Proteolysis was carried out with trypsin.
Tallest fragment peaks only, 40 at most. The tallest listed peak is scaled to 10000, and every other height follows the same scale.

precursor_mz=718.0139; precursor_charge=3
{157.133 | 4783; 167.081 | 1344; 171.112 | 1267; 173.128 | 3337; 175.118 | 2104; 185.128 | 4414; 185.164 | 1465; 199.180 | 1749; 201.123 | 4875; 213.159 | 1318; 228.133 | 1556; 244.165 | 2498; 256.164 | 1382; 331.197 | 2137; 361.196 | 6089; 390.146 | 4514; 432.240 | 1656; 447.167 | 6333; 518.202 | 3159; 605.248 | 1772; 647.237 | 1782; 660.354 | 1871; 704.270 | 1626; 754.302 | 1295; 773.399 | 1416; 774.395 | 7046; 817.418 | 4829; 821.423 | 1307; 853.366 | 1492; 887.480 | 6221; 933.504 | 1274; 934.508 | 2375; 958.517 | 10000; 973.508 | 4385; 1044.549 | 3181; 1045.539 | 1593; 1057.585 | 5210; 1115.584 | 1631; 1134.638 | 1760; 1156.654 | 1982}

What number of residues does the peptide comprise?
20 residues.

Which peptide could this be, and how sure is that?
(-17.03)-QMFGAEGYEVVAINDLTSPK
Conf.: 0.99

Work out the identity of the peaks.
internal-VA 171.11
internal-IN 228.13
y2 244.17
y3 331.20
b3 390.15
y4 432.24
b4 447.17
b5 518.20
y6 660.35
b7 704.27
y7 774.40
y8 887.48
y9 958.52
y10 1057.59
y11 1156.65
Likely interfering peptide: ALASYVAAC(+57.02)QAAGVVIEDWR [z=3] - y1 175.12, b2 185.13, b3 256.16, y2 361.20, y6 817.42, y8 973.51, y9 1044.55, y10 1115.58